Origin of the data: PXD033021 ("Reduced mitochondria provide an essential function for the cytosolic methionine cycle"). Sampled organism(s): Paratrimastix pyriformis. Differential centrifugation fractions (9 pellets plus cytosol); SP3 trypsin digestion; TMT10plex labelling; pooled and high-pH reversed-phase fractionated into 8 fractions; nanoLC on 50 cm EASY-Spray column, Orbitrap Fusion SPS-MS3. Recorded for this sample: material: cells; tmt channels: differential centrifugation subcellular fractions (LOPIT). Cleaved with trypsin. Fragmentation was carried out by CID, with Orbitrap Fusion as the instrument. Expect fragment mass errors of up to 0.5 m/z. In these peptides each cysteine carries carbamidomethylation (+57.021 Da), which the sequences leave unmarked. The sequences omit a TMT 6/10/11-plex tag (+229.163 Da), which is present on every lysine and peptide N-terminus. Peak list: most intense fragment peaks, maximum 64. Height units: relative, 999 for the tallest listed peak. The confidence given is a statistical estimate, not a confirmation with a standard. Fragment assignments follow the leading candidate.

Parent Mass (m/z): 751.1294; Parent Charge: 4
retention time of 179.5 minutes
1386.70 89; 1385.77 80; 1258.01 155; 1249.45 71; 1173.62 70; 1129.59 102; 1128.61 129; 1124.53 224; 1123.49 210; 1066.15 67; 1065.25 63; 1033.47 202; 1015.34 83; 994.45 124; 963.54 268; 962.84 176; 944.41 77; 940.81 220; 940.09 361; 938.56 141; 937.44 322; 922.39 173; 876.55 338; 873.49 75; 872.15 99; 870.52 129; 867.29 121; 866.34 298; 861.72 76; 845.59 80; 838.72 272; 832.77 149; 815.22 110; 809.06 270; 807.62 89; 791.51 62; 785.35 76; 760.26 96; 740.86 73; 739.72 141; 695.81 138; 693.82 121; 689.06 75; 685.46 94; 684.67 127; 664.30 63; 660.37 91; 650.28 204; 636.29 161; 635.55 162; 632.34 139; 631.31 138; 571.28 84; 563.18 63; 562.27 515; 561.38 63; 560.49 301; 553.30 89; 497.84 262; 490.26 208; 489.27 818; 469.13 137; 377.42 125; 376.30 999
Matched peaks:
- y1, 376.30
- y2, 489.27
- y3, 560.49
- y4, 631.31
- y6, 873.49
- y13^2, 809.06
- y15^2, 940.09
- y17^2, 1033.47
- b4, 650.28
- b7, 937.44
- b8, 994.45
- b8^2, 497.84
- b9, 1123.49
- b9^2, 562.27
- b13^2, 807.62
- b14^2, 872.15
- b15^2, 922.39
- b18^2, 1065.25
- b4-H2O, 632.34
- b6 or y14^2, 866.34
- y1+i, 377.42
- y2+i, 490.26
- y3+i, 561.38
- b7+i, 938.56
Possible peptides:
- GFSETDAGEFDIDETVDALEAAIK (prob. 99%)
Mods: only the fixed ones
Chemical formula: C126[13C]8H207N27[15N]2O48
Calculated mass: 3000.4857 Da
Matched intensity: 56%
Protein match: D-alanine--D-alanine ligase (PAPYR_10366, A0ABQ8U680)
Position in protein: 615-638
Residues whose order the peaks leave open: G1-E4, T5-A7, F10-D11, I12-D13, V16-A18, L19-E20